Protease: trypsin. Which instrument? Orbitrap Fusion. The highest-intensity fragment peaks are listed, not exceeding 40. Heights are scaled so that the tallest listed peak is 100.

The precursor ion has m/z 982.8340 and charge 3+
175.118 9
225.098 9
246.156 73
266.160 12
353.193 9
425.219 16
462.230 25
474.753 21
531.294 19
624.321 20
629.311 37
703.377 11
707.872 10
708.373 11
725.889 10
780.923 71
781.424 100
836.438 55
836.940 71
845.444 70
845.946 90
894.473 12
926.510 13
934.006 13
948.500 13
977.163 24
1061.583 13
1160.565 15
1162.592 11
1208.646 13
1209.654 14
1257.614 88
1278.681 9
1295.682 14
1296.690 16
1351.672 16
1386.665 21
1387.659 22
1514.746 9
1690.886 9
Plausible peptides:
* RASHTAPQVLFSHKEPPLELMDTDAR | secure, 99%
Elemental formula: C128H204N38O40S
Theoretical neutral mass: 2945.4818 Da
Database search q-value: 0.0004
Measured neutral mass: 2945.480 Da
Residues whose order the peaks leave open: R1-A6, P7-Q8, P17-D22, T23-D24
Marked peaks: y1 = 175.12, y2 = 246.16, y4 = 462.23, y10 = 1160.57, y11 = 1257.61, y11(2+) = 629.31, y12 = 1386.67, y13 = 1514.75, b6 = 624.32, b8(2+) = 425.22, b9 = 948.50, b9(2+) = 474.75, b10 = 1061.58, b10(2+) = 531.29, b11 = 1208.65, b12 = 1295.68, b14(2+) = 780.92, b15(2+) = 845.44, y24-17(2+) = 1351.67, b13-18(2+) = 707.87, b15-18(2+) = 836.44, parent-17(3+) = 977.16, int. SH = 225.10, int. HK = 266.16, int. SHK = 353.19, b13-18(2+)+i = 708.37, b14(2+)+i = 781.42, b15-18(2+)+i = 836.94, b15(2+)+i = 845.95, b11+i = 1209.65, b12+i = 1296.69, y12+i = 1387.66